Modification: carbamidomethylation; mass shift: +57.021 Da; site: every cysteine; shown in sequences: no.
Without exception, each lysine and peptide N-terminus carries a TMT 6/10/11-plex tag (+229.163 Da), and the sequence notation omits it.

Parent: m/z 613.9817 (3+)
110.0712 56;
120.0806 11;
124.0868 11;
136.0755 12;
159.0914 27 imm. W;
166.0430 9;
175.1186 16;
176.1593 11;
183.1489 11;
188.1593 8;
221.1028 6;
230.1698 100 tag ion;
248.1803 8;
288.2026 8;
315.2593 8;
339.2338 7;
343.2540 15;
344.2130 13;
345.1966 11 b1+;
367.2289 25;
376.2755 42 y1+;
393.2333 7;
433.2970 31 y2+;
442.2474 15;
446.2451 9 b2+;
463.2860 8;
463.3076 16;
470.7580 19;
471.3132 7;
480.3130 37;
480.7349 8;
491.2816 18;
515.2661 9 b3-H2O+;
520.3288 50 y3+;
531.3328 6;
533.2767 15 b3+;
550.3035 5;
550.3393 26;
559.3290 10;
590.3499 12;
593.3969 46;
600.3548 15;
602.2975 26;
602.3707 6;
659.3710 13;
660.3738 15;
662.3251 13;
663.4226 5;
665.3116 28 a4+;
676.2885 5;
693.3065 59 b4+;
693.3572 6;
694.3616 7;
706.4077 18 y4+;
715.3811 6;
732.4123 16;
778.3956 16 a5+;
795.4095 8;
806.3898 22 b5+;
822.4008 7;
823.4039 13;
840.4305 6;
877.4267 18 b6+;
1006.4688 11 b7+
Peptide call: DTSCLAEQWSGK (confident)
Elemental formula: C73[13C]8H128N18[15N]2O26S; Theoretical neutral mass: 1838.9238 Da; Error: -0.3 ppm; Bond coverage: 11 of 11; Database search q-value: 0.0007; Neutral mass: 1838.923 Da; Order taken from the database: none

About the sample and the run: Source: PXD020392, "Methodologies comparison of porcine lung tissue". The sample comes from Sus scrofa domesticus. For digestion, trypsin was used. These are HCD spectra acquired on Orbitrap Fusion Lumos.